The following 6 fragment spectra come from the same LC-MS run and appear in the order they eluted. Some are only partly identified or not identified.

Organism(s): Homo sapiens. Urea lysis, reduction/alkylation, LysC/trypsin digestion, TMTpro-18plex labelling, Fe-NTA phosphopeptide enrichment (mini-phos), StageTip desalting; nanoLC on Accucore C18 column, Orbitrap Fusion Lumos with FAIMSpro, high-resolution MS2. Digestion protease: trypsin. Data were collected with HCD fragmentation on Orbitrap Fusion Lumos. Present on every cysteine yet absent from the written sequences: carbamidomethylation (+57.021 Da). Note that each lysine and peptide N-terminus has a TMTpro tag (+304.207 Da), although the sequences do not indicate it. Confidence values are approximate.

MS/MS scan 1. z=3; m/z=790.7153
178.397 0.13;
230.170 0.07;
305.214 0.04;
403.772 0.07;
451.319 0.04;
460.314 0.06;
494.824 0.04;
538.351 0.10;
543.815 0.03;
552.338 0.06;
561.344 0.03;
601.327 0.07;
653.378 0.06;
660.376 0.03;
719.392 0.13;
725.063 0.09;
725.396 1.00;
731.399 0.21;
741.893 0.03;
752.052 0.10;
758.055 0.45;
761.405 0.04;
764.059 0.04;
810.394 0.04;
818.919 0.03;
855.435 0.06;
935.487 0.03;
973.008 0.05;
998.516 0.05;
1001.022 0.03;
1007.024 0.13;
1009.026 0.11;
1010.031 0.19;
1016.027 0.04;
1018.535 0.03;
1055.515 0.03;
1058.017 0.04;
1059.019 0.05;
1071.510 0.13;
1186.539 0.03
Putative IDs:
1. KS[Phospho]LS[Phospho]DSESDDSK (0.99)
Calculated monoisotopic mass: 2369.1222 Da
Matched intensity: 29%
Bonds covered: 6 of 11
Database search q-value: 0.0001
From protein: Chromobox protein homolog 3 (CBX3, Q13185)
Residues: 92-103
Fragment annotation: 451.32 is y1, 538.35 is y2, 653.38 is y3, 855.44 is y5, 1071.51 is y7, 1186.54 is y8, 403.77 is b2-H3PO4^2, 460.31 is b3-H3PO4^2, 543.82 is b4-H3PO4^2, 601.33 is b5-H3PO4^2, 810.39 is b9-H3PO4^2, 758.06 is parent-H3PO4^3, 305.21 is whole tag

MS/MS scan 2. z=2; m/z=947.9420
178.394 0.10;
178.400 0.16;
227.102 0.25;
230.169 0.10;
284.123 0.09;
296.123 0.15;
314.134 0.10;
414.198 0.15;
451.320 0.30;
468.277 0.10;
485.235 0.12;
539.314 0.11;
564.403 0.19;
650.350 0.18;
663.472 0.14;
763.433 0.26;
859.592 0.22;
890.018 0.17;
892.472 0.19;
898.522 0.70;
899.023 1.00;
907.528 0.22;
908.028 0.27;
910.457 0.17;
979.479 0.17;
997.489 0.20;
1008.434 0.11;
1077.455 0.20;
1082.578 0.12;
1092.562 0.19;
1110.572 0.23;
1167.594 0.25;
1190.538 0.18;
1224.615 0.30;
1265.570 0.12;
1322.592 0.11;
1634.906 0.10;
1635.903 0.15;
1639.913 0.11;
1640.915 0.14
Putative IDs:
1. YASGS[Phospho]SASLGGPESAVA (0.40)
2. YASGSS[Phospho]ASLGGPESAVA (0.40)
3. YAS[Phospho]GSSASLGGPESAVA (0.10)
From protein: Plectin (PLEC, Q15149)
Residues: 4668-4684
Fragment annotation, taking the likeliest candidate: 468.28 is b1, 539.31 is b2, 1008.43 is b7, 1265.57 is b10, 1322.59 is b11, 910.46 is b7-H3PO4, 997.49 is b8-H3PO4, 1077.46 is b8-H2O, 1110.57 is b9-H3PO4, 1190.54 is b9-H2O, 1167.59 is b10-H3PO4, 1224.62 is b11-H3PO4, 284.12 is GPE internal, 296.12 is PES-H2O internal, 314.13 is PES internal

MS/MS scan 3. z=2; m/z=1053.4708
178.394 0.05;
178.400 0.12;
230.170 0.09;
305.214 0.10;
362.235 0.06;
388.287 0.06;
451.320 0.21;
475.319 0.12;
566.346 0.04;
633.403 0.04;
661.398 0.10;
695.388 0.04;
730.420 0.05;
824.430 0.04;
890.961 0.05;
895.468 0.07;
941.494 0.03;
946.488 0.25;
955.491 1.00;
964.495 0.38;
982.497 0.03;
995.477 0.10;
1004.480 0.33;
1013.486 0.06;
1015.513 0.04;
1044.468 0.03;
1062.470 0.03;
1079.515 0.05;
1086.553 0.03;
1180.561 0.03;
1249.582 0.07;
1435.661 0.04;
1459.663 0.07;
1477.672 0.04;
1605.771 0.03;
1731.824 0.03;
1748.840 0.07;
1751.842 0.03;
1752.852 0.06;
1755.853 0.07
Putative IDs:
1. GLWS[Phospho]TDS[Phospho]AEEDK (0.99)
Calculated monoisotopic mass: 2104.9252 Da
Matched intensity: 48%
Bonds covered: 9 of 11
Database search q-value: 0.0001
From protein: M-phase phosphoprotein 8 (MPHOSPH8, Q99549)
Residues: 397-408
Fragment annotation: 451.32 is y1, 566.35 is y2, 695.39 is y3, 824.43 is y4, 895.47 is y5, 1062.47 is y6, 362.24 is b1, 475.32 is b2, 661.40 is b3, 1044.47 is b6, 964.50 is y6-H3PO4, 1079.52 is y7-H3PO4, 1180.56 is y8-H3PO4, 730.42 is b4-H3PO4, 946.49 is b6-H3PO4, 633.40 is a3, 1004.48 is parent-H3PO4^2, 305.21 is whole tag

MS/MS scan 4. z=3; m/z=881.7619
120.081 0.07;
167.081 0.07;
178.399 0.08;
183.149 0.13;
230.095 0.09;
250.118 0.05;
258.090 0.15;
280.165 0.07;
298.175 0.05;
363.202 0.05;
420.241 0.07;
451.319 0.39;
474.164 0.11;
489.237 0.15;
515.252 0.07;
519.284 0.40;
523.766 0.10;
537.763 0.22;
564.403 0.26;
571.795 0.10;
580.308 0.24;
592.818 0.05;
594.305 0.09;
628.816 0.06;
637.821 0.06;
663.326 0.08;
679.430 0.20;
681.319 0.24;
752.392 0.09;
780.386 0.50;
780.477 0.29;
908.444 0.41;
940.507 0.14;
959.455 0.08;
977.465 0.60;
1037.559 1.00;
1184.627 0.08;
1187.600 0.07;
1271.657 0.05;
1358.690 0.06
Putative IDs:
1. DTCVQS[Phospho]PISSFPCTDLK (0.99)
Calculated monoisotopic mass: 2642.2618 Da
Matched intensity: 77%
Bonds covered: 13 of 16
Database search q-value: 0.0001
From protein: Beta/gamma crystallin domain-containing protein 1 (CRYBG1, Q9Y4K1)
Residues: 887-903
Fragment annotation: 451.32 is y1, 564.40 is y2, 679.43 is y3, 780.48 is y4, 940.51 is y5, 1037.56 is y6, 519.28 is y6^2, 1184.63 is y7, 592.82 is y7^2, 1271.66 is y8, 1358.69 is y9, 420.24 is b1, 681.32 is b3, 780.39 is b4, 908.44 is b5, 977.47 is b6-H3PO4, 1187.60 is b8-H3PO4, 752.39 is a4, 230.10 is PC-CO internal, 258.09 is PC internal, 280.17 is PIS-H2O internal, 298.18 is PIS internal, 474.16 is PCTD internal, 120.08 is imm. F

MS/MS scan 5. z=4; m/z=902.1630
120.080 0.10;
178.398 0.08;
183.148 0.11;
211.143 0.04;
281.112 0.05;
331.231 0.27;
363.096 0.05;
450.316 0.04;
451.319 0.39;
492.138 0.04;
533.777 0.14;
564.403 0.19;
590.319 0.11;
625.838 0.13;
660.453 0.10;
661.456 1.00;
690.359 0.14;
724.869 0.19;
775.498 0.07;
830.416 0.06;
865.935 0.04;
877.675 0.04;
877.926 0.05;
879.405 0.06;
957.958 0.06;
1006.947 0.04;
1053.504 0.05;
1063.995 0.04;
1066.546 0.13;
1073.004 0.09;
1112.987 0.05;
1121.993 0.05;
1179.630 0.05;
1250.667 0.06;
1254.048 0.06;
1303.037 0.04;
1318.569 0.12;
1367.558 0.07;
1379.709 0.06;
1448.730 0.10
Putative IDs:
1. RDDFLDLAES[Phospho]PNAS[Phospho]DTECSDEIPLK (0.90)
2. RDDFLDLAES[Phospho]PNASDT[Phospho]ECSDEIPLK (0.05)
Calculated monoisotopic mass: 3604.6179 Da
Matched intensity: 80%
Bonds covered: 8 of 24
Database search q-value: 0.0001
From protein: GRAM domain-containing protein 4 (GRAMD4, Q6IC98)
Residues: 15-39
Fragment annotation, taking the likeliest candidate: 451.32 is y1, 564.40 is y2, 661.46 is y3, 331.23 is y3^2, 1066.55 is b6, 533.78 is b6^2, 1179.63 is b7, 590.32 is b7^2, 1250.67 is b8, 625.84 is b8^2, 1379.71 is b9, 690.36 is b9^2, 879.41 is b12^2, 1448.73 is b10-H3PO4, 724.87 is b10-H3PO4^2, 830.42 is b12-H3PO4^2, 865.94 is b13-H3PO4^2, 1006.95 is b15-H3PO4^2, 1121.99 is b17-H3PO4^2, 1303.04 is b20-H3PO4^2, 1367.56 is b21-H3PO4^2, 183.15 is IP-CO internal, 211.14 is IP internal, 363.10 is CSD internal, 492.14 is ECSD internal, 120.08 is imm. F

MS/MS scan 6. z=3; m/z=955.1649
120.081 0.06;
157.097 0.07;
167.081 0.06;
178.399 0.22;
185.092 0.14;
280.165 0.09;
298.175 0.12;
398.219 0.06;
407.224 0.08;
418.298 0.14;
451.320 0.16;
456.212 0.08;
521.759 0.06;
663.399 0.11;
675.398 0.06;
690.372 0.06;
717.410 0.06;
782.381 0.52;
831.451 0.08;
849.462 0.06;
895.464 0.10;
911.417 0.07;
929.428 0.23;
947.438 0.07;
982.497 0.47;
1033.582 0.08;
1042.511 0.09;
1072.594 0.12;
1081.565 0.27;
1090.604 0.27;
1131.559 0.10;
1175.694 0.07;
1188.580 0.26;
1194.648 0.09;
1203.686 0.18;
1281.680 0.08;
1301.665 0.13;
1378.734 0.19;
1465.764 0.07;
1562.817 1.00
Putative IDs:
1. LSS[Phospho]TSSLAGIPSPSLVSLPSFFER (0.35)
2. LS[Phospho]STSSLAGIPSPSLVSLPSFFER (0.30)
3. LSST[Phospho]SSLAGIPSPSLVSLPSFFER (0.20)
4. LSSTS[Phospho]SLAGIPSPSLVSLPSFFER (0.10)
From protein: Protein ECT2 (ECT2, Q9H8V3)
Residues: 878-901
Fragment annotation, taking the likeliest candidate: 782.38 is y6, 895.46 is y7, 982.50 is y8, 1081.57 is y9, 1194.65 is y10, 1281.68 is y11, 1378.73 is y12, 1465.76 is y13, 1562.82 is y14, 418.30 is b1, 947.44 is b6, 1131.56 is b8, 1188.58 is b9, 1301.67 is b10, 675.40 is b4-H3PO4, 849.46 is b6-H3PO4, 929.43 is b6-H2O, 1042.51 is b7-H2O, 1033.58 is b8-H3PO4, 1090.60 is b9-H3PO4, 1203.69 is b10-H3PO4, 157.10 is PS-CO internal, 167.08 is PS-H2O internal, 185.09 is PS internal, 280.17 is IPS-H2O internal, 298.18 is IPS internal, 120.08 is imm. F